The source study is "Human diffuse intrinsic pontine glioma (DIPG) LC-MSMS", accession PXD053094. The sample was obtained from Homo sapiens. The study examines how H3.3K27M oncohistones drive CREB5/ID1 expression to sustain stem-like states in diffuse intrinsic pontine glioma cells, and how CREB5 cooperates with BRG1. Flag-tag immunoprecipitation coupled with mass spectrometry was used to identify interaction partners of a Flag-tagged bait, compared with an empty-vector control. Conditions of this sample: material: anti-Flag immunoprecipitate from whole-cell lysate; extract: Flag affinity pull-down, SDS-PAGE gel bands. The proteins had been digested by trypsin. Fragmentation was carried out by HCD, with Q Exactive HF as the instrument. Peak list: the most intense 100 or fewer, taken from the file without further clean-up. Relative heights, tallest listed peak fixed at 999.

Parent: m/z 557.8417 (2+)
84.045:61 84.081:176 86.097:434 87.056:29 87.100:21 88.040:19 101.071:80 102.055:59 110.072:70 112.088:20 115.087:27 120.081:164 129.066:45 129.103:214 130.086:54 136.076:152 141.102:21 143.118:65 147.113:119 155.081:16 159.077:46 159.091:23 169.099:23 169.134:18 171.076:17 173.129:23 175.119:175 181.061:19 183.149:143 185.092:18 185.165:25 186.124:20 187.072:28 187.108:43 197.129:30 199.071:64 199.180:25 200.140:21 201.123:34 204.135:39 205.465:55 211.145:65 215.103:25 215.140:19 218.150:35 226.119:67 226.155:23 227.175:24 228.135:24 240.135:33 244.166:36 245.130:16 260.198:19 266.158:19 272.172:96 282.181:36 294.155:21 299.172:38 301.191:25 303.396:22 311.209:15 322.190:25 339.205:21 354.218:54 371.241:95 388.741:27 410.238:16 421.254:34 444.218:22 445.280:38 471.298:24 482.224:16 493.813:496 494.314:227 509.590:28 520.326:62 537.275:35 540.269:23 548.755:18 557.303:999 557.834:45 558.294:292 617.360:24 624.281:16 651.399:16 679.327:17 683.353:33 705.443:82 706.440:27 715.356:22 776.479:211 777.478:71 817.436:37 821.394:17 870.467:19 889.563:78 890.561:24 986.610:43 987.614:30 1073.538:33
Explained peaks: y1 +R 175.119; y2 +F 322.190; y3 +V 421.254; y4 +V 520.326; y5 +K[Carbamidomethyl] 705.443; y6 +A 776.479; y6^2+ 388.741; y7 +L 889.563; y7^2+ 445.280; y8 +P 986.610; y8^2+ 493.813; b2 +GA 129.066; b3 +P 226.119; b4 +L 339.205; b5 +A 410.238; a2 101.071; a4 311.209; internal-AP-CO 141.102; internal-AP 169.099; internal-PL-CO 183.149; internal-PL 211.145; internal-APL 282.181; Imm-L/I 86.097; Imm-R-NH3 112.088; Imm-F 120.081; Imm-L/I isotope 87.100; y8^2+ isotope 494.314; y5 isotope 706.440; y6 isotope 777.478; y7 isotope 890.561; y8 isotope 987.614
Call: GAPLAK[Carbamidomethyl]VVFR - 75%